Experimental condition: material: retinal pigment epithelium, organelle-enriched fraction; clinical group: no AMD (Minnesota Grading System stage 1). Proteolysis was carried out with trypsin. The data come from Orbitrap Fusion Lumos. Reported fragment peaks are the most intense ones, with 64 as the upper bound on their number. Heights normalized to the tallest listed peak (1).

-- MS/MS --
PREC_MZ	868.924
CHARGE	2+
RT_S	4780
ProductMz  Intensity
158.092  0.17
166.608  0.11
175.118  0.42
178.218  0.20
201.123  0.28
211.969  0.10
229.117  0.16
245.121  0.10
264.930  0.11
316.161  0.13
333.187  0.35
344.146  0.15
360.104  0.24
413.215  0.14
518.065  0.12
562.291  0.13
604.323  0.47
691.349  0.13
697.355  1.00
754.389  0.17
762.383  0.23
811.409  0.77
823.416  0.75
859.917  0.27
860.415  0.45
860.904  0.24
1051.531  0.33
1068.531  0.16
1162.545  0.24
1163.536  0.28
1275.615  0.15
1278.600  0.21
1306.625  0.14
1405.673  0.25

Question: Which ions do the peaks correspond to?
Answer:
y12^2: 697.355
y14^2: 811.409
y10^2: 604.323
precursor-NH3^2: 860.415
y1: 175.118
y3: 333.187
y9: 1051.531
a2: 201.123
precursor-H2O^2: 859.917
y1-NH3: 158.092
b2: 229.117
b3: 344.146
b11: 1275.615
y3-NH3: 316.161
y2-NH3: 245.121

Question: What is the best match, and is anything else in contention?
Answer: DLDADREVTFLEASR
How sure: 99%